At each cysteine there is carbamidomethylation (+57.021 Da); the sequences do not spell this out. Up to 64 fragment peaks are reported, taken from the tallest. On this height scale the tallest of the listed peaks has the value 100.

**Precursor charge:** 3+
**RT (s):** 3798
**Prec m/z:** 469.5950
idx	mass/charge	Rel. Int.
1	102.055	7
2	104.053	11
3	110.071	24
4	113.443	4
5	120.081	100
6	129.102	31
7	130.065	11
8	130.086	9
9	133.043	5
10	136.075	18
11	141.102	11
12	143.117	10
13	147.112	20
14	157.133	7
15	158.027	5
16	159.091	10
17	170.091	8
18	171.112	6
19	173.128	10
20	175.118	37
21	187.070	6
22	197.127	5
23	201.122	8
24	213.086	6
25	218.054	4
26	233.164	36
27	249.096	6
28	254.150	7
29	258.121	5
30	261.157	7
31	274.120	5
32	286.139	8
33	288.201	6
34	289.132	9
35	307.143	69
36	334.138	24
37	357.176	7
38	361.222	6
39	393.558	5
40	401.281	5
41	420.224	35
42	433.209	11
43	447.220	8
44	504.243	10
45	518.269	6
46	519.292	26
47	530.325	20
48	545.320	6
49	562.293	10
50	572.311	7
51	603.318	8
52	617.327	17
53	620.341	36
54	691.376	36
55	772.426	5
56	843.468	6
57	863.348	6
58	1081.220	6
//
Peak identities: 147.11 y1, 307.14 y2, 420.22 y3, 519.29 y4, 620.34 y5, 691.38 y6, 261.16 b2, 447.22 b4, 617.33 b6, 129.10 y1-H2O, 130.09 y1-NH3, 289.13 y2-H2O, 603.32 y5-NH3, 772.43 y7-H2O, 843.47 y8-H2O, 233.16 a2, 143.12 internal-VA-CO, 171.11 internal-VA, 173.13 internal-TV-CO, 187.07 internal-GE, 201.12 internal-TV, 274.12 internal-IC, 286.14 internal-GEV, 334.14 internal-FGE, 357.18 internal-GEVA, 433.21 internal-FGEV, 102.06 immonium E, 120.08 immonium F, 133.04 immonium C(cam)
Peptide: IFGEVAVATVICK (confidence 0.99)
Mods: only the fixed ones
Calculated monoisotopic mass: 1405.7639 Da
Share of listed intensity explained: 68%
Order not shown by the fragments: I1-F2, G3-E4, V5-A6

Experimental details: The biological material was derived from Homo sapiens. Proteolysis: trypsin. Peptide fragmentation: HCD.